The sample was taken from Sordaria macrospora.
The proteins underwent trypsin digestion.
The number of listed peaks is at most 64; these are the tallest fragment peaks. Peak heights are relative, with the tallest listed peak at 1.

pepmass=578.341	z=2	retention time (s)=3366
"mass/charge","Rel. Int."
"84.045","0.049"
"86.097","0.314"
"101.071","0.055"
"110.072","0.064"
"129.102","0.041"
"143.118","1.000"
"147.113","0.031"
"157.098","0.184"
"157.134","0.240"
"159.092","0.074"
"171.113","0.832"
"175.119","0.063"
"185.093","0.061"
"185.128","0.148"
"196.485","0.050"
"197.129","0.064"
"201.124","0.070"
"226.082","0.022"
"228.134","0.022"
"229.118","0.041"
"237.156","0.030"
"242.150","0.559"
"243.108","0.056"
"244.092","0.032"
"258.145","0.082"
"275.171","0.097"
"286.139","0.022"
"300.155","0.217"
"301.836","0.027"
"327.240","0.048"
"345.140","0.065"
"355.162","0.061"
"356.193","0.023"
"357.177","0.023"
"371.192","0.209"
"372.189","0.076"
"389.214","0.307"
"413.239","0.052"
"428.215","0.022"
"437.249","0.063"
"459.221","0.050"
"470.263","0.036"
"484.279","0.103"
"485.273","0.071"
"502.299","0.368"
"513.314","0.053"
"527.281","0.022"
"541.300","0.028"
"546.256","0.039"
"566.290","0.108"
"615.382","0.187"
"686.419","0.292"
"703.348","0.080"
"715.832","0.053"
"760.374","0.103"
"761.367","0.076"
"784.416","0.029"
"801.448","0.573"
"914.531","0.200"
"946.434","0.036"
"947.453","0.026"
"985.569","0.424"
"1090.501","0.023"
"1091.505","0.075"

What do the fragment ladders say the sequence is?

The precursor, m/z 578.341 with charge state 2+, has neutral mass 1154.667 Da.

y series, read from the C-terminus, beginning at water plus a proton (19.018):
y1 147.113: +128.095 = K
y2 275.171: +128.058 = Q
y3 389.214: +114.043 = N
y4 502.299: +113.085 = L/I
y5 615.382: +113.083 = L/I
y6 686.419: +71.037 = A
y7 801.448: +115.029 = D
y8 914.531: +113.083 = L/I
y9 985.569: +71.038 = A
The last y ion falls 170.11 short of MH+, which corresponds to maybe A + V, or G + L/I; order not shown

The b series goes from the N-terminus, and its starting value is a proton (1.007):
b2 171.113: +170.106 = maybe A + V, or G + L/I; order not shown
b3 242.150: +71.037 = A
b5 470.263: +228.113 = maybe D + L/I, or E + V, or M + P; order not shown
b6 541.300: +71.037 = A

The steps fix [170.106 Da]ALDALLNQK, where a mass stands for residues that they leave open. Each L may be isoleucine.

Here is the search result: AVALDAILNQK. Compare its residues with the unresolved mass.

Gap 170.106 -> AV (170.106)
Calculated mass 1154.666 Da; observed 1154.667 Da.

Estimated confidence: secure
Fragment matches: 84.045 is imm Q-NH3, 86.097 is imm L/I, 101.071 is imm Q, 129.102 is y1-H2O, 143.118 is a2, 147.113 is y1, 157.134 is internal-AL-CO, 171.113 is b2, 185.128 is internal-AL, 201.124 is internal-LD-CO, 228.134 is internal-LN, 229.118 is internal-LD, 242.150 is b3, 243.108 is internal-NQ, 258.145 is y2-NH3, 275.171 is y2, 300.155 is internal-ALD, 356.193 is internal-LNQ, 371.192 is internal-ALDA, 372.189 is y3-NH3, 389.214 is y3, 413.239 is internal-LDAI, 470.263 is b5, 484.279 is y9-H2O++, 485.273 is y4-NH3, 502.299 is y4, 541.300 is b6, 615.382 is y5, 686.419 is y6, 784.416 is y7-NH3, 801.448 is y7, 914.531 is y8, 985.569 is y9